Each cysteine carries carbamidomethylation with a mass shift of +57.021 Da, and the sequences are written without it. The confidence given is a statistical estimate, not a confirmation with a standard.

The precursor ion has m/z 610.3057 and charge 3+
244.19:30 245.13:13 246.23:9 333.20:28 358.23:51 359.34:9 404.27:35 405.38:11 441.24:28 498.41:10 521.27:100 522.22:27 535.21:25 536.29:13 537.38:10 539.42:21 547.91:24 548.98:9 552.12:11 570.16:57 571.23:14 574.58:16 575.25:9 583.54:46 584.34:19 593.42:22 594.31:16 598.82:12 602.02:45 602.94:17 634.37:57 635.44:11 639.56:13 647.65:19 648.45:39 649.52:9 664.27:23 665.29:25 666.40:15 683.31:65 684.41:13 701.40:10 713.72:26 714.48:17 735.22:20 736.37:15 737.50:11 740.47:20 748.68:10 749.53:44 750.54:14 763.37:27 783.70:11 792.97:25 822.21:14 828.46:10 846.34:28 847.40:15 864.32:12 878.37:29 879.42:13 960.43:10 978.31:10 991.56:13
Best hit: LSSHPCVITVAEMASAR - 99%
PTMs: only the fixed ones; Formula: C76H129N23O25S2; Monoisotopic mass: 1827.8971 Da; Share of listed intensity explained: 19%; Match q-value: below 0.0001
Ions assigned:
| m/z | ion |
|---|---|
| 333.20 | y3 |
| 404.27 | y4 |
| 405.38 | y4 13C |
| 498.41 | b9^2 |
| 535.21 | y5 |
| 547.91 | b10^2 |
| 574.58 | y11^2 or b11-18^2 |
| 583.54 | b11^2 |
| 664.27 | y6 |
| 735.22 | y7 |
| 763.37 | b7-18 |

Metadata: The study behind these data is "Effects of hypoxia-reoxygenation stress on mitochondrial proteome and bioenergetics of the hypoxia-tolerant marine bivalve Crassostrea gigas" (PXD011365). The material is from Magallana gigas. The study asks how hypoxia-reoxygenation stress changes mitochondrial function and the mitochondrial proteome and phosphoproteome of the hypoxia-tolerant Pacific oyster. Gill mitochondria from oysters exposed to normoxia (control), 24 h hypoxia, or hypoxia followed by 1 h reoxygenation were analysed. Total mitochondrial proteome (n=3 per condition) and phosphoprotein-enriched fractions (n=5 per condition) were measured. Recorded for this sample: material: gill mitochondria; extract: phosphoprotein-enriched mitochondrial proteins. Digested with trypsin. Fragment masses are of low resolution, good to about 0.5 m/z.